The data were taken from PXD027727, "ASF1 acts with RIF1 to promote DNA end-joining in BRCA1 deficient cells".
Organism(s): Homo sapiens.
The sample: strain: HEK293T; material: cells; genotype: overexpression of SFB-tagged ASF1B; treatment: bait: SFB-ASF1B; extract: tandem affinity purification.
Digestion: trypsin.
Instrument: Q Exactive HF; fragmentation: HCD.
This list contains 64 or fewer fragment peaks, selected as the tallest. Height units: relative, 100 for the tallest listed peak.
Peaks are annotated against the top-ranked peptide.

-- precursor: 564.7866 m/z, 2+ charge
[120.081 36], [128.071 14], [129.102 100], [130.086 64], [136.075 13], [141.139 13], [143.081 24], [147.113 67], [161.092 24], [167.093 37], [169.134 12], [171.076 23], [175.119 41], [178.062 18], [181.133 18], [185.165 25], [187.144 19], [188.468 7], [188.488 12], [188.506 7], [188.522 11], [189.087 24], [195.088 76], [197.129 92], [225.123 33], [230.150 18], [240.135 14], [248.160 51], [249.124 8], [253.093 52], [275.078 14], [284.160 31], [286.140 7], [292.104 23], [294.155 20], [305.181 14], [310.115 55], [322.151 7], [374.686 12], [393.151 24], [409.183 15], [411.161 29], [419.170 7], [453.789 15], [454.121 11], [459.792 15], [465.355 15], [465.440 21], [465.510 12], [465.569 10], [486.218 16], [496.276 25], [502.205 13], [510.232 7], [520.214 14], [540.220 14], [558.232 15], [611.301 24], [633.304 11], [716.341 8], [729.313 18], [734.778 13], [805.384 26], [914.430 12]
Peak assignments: none made
Peptide call: unknown
Observed mass: 1127.559 Da